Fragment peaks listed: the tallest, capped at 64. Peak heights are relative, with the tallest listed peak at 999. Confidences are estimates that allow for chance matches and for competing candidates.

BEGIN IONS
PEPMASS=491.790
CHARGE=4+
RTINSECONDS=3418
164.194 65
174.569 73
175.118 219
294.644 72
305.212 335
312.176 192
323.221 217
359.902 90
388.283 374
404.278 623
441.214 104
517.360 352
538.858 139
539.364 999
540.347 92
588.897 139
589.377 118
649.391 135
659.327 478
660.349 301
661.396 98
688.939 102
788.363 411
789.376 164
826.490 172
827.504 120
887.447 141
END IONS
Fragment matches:
* 539.364 = b4^2
* 404.278 = b1
* 659.327 = y5
* 788.363 = y6
* 517.360 = b2
* 305.212 = cleaved tag
* 175.118 = y1
* 312.176 = y2
* 887.447 = y7
* 588.897 = b5^2
* 441.214 = y3
* 688.939 = b7^2
* 294.644 = y4^2
Best hit: [+304.2071]-VIQK[+304.2071]VEAFEHR (confidence 99%)
Modified residues: a TMTpro tag on the N-terminus and a TMTpro tag on K4; Formula: C77[13C]14H148N20[15N]4O23; Theoretical neutral mass: 1963.1500 Da; Matched intensity: 66%; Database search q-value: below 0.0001; Order not shown by the fragments: Q3-K4

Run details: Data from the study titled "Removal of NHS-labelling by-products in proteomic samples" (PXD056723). The study covers Homo sapiens and Bos taurus. Sample conditions: strain: Expi293; material: cell line tryptic peptides; treatment: Tris quench. Cleavage enzyme: trypsin. Mass spectrometer: Orbitrap Ascend. Fragmentation method: HCD.